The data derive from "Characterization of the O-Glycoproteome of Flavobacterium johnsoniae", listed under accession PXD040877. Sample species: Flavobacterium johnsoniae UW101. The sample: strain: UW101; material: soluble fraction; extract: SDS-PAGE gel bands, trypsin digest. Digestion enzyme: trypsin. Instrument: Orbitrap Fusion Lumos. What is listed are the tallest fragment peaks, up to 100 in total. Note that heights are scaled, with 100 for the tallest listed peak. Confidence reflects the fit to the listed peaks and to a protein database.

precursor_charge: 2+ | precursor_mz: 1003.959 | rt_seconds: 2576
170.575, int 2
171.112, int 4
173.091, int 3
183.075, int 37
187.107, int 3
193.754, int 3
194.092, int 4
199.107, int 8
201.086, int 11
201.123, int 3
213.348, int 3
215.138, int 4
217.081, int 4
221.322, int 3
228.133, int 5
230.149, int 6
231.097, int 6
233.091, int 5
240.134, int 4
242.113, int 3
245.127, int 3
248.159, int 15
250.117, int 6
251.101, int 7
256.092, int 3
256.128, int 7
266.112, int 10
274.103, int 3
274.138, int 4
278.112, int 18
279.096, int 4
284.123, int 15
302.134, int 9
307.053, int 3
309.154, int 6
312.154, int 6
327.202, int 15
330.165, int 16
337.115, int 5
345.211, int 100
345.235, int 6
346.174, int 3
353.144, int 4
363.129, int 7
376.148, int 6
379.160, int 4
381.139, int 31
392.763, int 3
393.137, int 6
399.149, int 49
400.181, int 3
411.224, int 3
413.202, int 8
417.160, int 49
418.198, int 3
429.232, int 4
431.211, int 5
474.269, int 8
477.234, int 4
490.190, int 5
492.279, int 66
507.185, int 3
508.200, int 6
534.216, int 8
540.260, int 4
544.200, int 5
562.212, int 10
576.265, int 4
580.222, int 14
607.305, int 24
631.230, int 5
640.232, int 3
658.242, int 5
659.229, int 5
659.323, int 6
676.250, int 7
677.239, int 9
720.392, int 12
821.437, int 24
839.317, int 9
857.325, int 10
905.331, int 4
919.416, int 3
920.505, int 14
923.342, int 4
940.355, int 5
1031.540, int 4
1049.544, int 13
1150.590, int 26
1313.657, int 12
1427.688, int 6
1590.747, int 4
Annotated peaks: 248.159 y2, 345.211 y3, 492.279 y4, 607.305 y5, 720.392 y6, 821.437 y7, 920.505 y8, 1049.544 y9, 1150.590 y10, 1313.657 y11, 1427.688 y12, 1590.747 y13, 201.086 b2, 302.134 b3, 417.160 b4, 580.222 b5, 857.325 b7, 230.149 y2-H2O, 327.202 y3-H2O, 474.269 y4-H2O, 1031.540 y9-H2O, 183.075 b2-H2O, 284.123 b3-H2O, 399.149 b4-H2O, 562.212 b5-H2O, 676.250 b6-H2O, 677.239 b6-NH3, 839.317 b7-H2O, 940.355 b8-H2O, 173.091 a2, 274.138 a3, 171.112 internal PT-CO, 199.107 internal PT, 201.123 internal VT, 215.138 internal TI, 217.081 internal TD, 231.097 internal TE, 245.127 internal FP, 250.117 internal YN-CO, 251.101 internal DY-CO, 256.092 internal GTD-H2O, 274.103 internal GTD, 278.112 internal YN, 279.096 internal DY, 312.154 internal TEV-H2O, 330.165 internal TEV, 346.174 internal FPT, 379.160 internal NYT, 393.137 internal DYN, 429.232 internal VTID, 431.211 internal TEVT, 477.234 internal TIDF, 508.200 internal NYTE
Top candidate: (ac)-TGTDYNYTEVTIDFPTK
Confidence: 0.90
Calculated mass: 2005.9157 Da | Intensity explained: 78% | Bonds covered: 14 of 16 | Taxon: Flavobacterium johnsoniae